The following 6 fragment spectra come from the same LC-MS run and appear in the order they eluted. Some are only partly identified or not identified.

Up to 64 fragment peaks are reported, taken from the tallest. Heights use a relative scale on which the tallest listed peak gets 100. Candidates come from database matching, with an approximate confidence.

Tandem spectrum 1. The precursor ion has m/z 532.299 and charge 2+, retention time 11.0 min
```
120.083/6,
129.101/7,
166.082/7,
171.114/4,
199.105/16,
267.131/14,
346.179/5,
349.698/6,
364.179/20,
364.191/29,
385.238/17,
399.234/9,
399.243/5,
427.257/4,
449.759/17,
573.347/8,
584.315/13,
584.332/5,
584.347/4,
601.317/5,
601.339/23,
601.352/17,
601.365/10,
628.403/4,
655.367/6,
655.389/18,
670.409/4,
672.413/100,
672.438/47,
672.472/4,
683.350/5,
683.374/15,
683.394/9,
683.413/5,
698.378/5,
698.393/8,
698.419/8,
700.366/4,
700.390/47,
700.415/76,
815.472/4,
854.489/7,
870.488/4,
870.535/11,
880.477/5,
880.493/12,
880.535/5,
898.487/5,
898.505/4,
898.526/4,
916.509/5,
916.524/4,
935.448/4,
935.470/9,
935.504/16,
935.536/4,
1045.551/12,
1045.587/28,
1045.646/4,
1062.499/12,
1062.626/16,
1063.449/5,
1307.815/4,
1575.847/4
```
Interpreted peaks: nothing assigned
Call: not identified

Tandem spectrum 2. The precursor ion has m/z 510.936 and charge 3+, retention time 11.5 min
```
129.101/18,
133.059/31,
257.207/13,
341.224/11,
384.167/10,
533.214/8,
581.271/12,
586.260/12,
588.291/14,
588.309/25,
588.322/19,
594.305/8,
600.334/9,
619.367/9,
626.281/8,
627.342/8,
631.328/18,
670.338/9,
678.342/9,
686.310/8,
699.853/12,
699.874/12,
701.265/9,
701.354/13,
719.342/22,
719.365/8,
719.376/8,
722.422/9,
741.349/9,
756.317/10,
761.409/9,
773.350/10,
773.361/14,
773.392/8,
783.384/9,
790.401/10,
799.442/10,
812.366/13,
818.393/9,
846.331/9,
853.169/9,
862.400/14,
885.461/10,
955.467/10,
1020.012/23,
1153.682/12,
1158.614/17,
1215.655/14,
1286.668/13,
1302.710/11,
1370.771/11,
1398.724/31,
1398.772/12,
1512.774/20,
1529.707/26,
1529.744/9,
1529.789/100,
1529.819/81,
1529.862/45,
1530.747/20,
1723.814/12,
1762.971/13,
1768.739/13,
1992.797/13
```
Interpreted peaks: nothing assigned
Call: no confident match

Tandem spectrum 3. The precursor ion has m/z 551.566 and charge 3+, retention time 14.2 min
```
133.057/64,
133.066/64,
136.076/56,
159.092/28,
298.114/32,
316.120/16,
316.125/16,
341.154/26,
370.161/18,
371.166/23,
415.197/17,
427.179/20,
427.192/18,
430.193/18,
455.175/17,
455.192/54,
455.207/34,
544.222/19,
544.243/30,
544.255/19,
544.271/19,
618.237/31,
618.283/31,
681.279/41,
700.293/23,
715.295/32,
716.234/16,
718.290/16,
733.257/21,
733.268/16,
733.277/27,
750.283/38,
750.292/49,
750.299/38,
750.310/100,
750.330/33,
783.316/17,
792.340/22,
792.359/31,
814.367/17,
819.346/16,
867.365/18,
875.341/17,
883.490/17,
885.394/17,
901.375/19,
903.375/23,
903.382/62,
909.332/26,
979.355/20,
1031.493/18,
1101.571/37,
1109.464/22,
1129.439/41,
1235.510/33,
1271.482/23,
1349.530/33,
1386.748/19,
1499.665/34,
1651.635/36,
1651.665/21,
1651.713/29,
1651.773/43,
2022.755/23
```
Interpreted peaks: y1 at 133.057, y6 at 750.310, y10 at 1109.464, b3 at 415.197, b4 at 544.243, b6 at 718.290, b8 at 903.382, b10 at 1129.439, y6-NH3 at 733.277, b6-H2O at 700.293, b8-H2O at 885.394, internal PENN at 455.192, imm Y at 136.076, imm W at 159.092
Call: VEWESSGQPENNYN (90%)

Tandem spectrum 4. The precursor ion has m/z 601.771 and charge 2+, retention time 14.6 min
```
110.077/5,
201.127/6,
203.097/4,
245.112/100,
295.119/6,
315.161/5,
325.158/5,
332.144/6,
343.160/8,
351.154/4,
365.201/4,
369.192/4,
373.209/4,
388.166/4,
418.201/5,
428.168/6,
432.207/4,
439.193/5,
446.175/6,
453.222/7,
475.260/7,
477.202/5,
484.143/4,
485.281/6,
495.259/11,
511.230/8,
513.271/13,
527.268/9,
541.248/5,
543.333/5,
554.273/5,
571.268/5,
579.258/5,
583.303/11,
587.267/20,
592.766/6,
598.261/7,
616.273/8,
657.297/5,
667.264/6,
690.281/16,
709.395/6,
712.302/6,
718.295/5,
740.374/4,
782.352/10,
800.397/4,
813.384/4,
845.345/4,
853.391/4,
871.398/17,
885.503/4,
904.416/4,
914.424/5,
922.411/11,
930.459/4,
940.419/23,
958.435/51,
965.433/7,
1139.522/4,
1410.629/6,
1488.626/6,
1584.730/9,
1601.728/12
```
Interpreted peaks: y2 at 245.112, y3 at 332.144, y6 at 587.267, y7 at 690.281, b4 at 343.160, b6 at 513.271, b7 at 616.273, b10 at 871.398, b11 at 958.435, b4-H2O at 325.158, b6-H2O at 495.259, b7-H2O at 598.261, b9-H2O at 782.352, b10-H2O at 853.391, b11-H2O at 940.419, a4 at 315.161, parent-H2O²⁺ at 592.766
Call: GPTSGLCPSASPE (90%)

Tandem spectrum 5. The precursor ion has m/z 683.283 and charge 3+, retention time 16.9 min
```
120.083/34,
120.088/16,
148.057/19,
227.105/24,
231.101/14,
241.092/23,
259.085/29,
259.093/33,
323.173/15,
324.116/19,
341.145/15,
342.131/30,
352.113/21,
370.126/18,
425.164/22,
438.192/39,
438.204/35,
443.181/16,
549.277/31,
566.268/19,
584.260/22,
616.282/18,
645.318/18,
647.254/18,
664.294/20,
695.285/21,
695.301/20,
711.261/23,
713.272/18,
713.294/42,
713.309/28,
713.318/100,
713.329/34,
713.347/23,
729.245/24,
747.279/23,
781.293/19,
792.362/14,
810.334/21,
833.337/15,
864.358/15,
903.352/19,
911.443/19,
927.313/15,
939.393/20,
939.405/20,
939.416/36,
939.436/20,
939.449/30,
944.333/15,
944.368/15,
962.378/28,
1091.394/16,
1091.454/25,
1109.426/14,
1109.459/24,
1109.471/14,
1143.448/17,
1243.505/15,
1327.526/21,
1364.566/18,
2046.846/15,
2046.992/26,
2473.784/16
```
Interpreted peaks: nothing assigned
Call: unassigned

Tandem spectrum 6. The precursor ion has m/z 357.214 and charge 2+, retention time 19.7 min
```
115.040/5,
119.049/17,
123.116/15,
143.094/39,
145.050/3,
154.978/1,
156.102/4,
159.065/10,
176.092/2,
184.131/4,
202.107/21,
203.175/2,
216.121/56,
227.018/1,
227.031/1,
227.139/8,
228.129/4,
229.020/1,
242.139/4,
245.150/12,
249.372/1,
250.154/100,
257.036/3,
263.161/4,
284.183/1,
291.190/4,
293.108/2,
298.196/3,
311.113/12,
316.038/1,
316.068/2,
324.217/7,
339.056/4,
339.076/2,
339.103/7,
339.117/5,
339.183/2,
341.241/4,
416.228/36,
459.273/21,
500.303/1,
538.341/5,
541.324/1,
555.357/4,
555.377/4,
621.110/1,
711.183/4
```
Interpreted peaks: nothing assigned
Call: unidentified

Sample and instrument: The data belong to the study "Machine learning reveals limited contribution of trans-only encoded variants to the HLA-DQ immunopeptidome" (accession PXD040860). Derived from Homo sapiens. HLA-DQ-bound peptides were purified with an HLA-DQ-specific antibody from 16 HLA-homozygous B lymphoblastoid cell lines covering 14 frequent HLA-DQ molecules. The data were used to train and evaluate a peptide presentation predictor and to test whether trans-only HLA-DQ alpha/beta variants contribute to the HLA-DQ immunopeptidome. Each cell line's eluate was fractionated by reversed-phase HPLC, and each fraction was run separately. Sample conditions: run type: fraction series; strain: IHW09052; material: HLA-homozygous B lymphoblastoid cells; medium: RPMI with 15% fetal bovine serum and sodium pyruvate; extract: HLA-DQ-bound peptides (SPVL3 antibody affinity eluate); fraction: RP-HPLC fraction 18. No protease was used to prepare these peptides. MS used: TripleTOF 5600.